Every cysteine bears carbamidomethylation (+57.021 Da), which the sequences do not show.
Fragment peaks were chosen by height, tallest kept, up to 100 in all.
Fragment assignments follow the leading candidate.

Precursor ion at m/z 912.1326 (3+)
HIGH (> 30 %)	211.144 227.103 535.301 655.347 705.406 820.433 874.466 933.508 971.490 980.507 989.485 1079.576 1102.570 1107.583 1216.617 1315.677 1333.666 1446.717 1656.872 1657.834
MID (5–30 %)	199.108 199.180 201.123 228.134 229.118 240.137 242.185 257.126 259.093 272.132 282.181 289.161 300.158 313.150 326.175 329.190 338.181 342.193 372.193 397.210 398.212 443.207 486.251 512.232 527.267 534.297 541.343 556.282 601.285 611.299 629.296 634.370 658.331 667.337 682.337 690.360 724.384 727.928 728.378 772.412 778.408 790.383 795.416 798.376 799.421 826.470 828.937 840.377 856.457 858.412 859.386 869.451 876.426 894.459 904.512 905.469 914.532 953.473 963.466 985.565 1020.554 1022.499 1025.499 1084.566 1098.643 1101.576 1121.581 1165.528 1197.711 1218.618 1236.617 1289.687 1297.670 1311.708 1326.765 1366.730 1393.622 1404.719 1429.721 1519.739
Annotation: y2+ (289.16) | y4+ (535.30) | y5+ (634.37) | y6+ (705.41) | y7+ (820.43) | y8+ (933.51) | y9+ (1020.55) | y10+ (1107.58) | y11+ (1236.62) | y12+ (1333.67) | y12++ (667.34) | y13+ (1404.72) | y14+ (1519.74) | y18++ (980.51) | b4+ (372.19) | b10+ (989.49) | b11+ (1102.57) | y2-NH3+ (272.13) | y11-H2O+ (1218.62) | y12-H2O+ (1315.68) | y12-H2O++ (658.33) | b9-H2O+ (858.41) | b9-NH3+ (859.39) | b10-H2O+ (971.49) | b11-H2O+ (1084.57) | internal IDAP (397.21)
Assignment: VGSQSQTSTIIIDAPESSLDAVFVNR 0.99
Chemical formula: C117H192N32O43
Theoretical neutral mass: 2733.3821 Da
Precursor mass error: -2.2 ppm
Matched intensity: 34%
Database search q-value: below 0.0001
Taxon: Cupriavidus metallidurans
Measured neutral mass: 2733.376 Da

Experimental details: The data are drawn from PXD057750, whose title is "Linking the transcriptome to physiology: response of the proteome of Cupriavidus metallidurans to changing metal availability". The sample was taken from Cupriavidus metallidurans CH34. Conditions of this sample: medium: Tris-buffered mineral salt medium with sodium gluconate. Proteins were proteolysed with trypsin. Spectra were recorded on Orbitrap Exploris 480 using HCD fragmentation.